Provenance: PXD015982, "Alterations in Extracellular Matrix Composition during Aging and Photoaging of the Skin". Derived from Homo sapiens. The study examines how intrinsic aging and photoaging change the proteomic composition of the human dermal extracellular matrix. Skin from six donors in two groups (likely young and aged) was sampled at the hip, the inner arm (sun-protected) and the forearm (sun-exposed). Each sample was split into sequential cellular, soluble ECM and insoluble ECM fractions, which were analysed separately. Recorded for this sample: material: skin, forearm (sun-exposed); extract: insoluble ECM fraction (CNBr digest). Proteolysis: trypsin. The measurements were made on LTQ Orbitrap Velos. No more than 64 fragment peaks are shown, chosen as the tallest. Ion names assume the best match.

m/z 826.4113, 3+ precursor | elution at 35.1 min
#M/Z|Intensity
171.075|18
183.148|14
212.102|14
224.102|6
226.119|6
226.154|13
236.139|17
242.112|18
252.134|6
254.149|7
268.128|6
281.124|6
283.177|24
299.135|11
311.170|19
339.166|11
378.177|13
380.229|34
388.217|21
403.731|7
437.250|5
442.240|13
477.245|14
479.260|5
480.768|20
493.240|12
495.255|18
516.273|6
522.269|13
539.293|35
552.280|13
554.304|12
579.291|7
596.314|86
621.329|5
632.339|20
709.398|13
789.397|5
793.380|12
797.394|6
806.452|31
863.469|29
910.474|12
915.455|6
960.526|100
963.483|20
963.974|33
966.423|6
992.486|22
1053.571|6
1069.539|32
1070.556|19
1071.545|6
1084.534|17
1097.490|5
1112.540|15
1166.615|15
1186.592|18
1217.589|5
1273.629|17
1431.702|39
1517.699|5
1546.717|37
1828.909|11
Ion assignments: nothing assigned
Putative peptide: unidentified
Measured neutral mass: 2476.212 Da